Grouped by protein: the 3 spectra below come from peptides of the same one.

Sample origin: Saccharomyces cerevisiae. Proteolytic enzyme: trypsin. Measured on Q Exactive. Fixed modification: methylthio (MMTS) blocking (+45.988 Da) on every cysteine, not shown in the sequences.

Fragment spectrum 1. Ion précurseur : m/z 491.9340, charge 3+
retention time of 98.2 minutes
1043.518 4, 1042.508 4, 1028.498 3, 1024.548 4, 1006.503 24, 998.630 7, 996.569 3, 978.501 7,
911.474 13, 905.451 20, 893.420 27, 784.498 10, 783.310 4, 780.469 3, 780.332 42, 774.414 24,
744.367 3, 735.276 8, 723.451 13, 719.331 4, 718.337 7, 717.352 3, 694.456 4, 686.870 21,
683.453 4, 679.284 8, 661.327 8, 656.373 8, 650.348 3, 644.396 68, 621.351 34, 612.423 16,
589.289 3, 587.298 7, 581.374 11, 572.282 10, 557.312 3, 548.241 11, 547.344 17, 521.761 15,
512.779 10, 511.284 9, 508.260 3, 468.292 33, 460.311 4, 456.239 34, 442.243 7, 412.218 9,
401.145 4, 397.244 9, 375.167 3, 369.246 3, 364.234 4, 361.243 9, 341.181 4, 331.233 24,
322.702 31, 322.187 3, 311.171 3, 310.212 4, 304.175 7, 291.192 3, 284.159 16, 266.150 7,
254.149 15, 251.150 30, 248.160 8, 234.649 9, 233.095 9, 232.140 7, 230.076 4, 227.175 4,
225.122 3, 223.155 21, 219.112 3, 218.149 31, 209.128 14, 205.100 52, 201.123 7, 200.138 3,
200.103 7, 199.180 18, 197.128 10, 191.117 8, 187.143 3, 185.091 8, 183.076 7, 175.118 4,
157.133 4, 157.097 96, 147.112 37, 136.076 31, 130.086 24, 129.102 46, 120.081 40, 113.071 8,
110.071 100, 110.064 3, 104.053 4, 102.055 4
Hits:
- TMFREDLIHIAK [0.99]
What each peak is: {"110.071": "H immonium", "205.100": "a2", "129.102": "y1-H2O", "780.332": "b6", "120.081": "F immonium", "147.112": "y1", "621.351": "y10^2", "468.292": "y4", "218.149": "y2", "893.420": "b7", "331.233": "y3", "1006.503": "b8", "130.086": "y1-NH3", "686.870": "y11^2", "548.241": "internal-FRED", "581.374": "y5", "572.282": "b9^2", "234.649": "y4^2", "233.095": "b2", "978.501": "a8", "201.123": "y2-NH3", "104.053": "M immonium", "364.234": "internal-LIH", "694.456": "y6", "102.055": "E immonium", "291.192": "y5^2", "200.138": "y2-H2O", "322.187": "internal-HIA"}

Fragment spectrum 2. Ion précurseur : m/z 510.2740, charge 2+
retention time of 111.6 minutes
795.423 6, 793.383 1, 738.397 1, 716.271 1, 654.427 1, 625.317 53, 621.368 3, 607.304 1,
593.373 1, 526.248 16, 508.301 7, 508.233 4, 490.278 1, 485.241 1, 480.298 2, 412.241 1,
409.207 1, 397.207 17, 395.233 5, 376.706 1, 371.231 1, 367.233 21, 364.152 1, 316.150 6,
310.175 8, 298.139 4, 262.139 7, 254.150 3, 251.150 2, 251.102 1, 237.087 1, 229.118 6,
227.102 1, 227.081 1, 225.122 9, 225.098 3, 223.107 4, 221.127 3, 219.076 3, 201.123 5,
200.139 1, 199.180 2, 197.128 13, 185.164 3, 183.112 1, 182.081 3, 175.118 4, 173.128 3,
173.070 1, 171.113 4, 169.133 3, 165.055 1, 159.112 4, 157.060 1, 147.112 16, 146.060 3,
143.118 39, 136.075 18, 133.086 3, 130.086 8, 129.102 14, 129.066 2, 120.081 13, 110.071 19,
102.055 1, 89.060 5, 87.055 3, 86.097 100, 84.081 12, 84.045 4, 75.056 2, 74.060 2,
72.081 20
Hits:
- [Gln->pyro-Glu]-QLGIVESYK [0.99]
What each peak is: {"86.097": "L/I immonium", "625.317": "y5", "143.118": "internal-LG-CO", "72.081": "V immonium", "136.075": "Y immonium", "397.207": "y3", "147.112": "y1", "526.248": "y4", "129.102": "y1-H2O", "197.128": "a2", "84.081": "K-NH3 immonium", "225.122": "b2", "310.175": "y2", "130.086": "y1-NH3", "316.150": "internal-VES", "795.423": "y7", "229.118": "internal-VE", "201.123": "internal-VE-CO", "84.045": "a1", "171.113": "internal-LG", "298.139": "internal-VES-H2O", "223.107": "internal-SY-CO", "254.150": "a3", "102.055": "E immonium", "251.102": "internal-SY", "607.304": "y5-H2O", "738.397": "y6"}

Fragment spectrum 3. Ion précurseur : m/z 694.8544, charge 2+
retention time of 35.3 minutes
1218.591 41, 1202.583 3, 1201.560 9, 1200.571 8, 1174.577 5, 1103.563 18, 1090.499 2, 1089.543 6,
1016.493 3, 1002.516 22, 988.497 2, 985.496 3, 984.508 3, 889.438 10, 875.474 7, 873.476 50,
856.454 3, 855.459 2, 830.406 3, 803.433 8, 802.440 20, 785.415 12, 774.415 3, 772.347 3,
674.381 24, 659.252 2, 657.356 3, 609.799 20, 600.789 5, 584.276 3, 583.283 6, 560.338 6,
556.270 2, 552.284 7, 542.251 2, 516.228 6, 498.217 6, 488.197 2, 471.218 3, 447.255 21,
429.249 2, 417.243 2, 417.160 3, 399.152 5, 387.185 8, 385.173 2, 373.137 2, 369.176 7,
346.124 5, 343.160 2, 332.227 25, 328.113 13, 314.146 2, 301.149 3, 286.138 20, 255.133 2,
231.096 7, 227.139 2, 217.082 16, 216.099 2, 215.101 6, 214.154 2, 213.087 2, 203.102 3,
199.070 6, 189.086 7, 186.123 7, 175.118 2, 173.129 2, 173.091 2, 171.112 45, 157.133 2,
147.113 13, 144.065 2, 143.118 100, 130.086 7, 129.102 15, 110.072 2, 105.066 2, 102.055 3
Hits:
- AVDTEAQNIDGKK [0.99]
What each peak is: {"143.118": "a2", "873.476": "y8", "171.112": "b2", "1218.591": "y11", "332.227": "y3", "674.381": "y6", "1002.516": "y9", "447.255": "y4", "802.440": "y7", "286.138": "b3", "609.799": "y11^2", "1103.563": "y10", "217.082": "internal-DT", "129.102": "y1-H2O", "147.113": "y1", "328.113": "internal-DTE-H2O", "785.415": "y7-NH3", "1201.560": "y11-NH3", "1200.571": "y11-H2O", "387.185": "b4", "369.176": "b4-H2O", "189.086": "internal-DT-CO", "231.096": "internal-TE", "186.123": "internal-GK", "552.284": "y10^2", "130.086": "y1-NH3", "560.338": "y5", "498.217": "b5-H2O", "199.070": "internal-DT-H2O", "215.101": "internal-VD", "516.228": "b5", "600.789": "y11-H2O^2", "346.124": "internal-DTE", "417.160": "internal-DTEA", "657.356": "y6-NH3", "984.508": "y9-H2O", "471.218": "internal-QNID", "301.149": "internal-DGK", "102.055": "E immonium", "856.454": "y8-NH3", "203.102": "internal-TE-CO", "985.496": "y9-NH3", "343.160": "internal-NID", "314.146": "internal-AQN", "855.459": "y8-H2O", "213.087": "internal-TE-H2O"}

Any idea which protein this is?
T-complex protein 1 subunit beta (CCT2, P39076).

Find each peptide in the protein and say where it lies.
TMFREDLIHIAK (147-158), AVDTEAQNIDGKK (414-426), QLGIVESYK (484-492).

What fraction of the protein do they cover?
The coverage comes to 34 of 527 residues, or 6%.